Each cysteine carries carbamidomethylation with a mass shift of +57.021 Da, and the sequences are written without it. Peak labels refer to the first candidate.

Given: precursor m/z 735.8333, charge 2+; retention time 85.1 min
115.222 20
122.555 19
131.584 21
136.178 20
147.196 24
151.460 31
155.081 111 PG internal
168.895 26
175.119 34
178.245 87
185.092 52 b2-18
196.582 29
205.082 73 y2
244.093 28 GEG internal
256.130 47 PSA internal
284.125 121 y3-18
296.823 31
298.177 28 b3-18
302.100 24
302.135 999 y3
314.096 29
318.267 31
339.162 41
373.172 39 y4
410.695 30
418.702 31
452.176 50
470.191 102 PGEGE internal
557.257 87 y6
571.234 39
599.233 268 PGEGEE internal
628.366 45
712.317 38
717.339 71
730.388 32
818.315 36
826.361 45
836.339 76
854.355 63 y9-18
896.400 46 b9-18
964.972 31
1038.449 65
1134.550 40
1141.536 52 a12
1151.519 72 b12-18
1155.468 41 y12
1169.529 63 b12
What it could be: {"TTLPGEGEEPSAPGE": 0.90}
Modified residues: none | Formula: C61H95N15O27 | Calculated monoisotopic mass: 1469.6522 Da | Matched intensity: 68% | From protein: AO66 ankyrin (unc-44, G5ECZ1) | Position in protein: 1853-1867 | Taxon: Caenorhabditis elegans | Measured neutral mass: 1469.652 Da | Order not fixed by the main ion series: T1-L3, P4-E9, P10-S11, G14-E15

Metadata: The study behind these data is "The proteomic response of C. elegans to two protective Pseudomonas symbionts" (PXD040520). The origin of the sample is Caenorhabditis elegans. Sample details: material: whole body; genotype: wild type; treatment: Escherichia coli OP50 (control); time: 12 h post L4 (young adult); medium: peptone-free medium plates. Protein digestion was performed with trypsin. Recorded with HCD fragmentation (instrument: Orbitrap Fusion Lumos).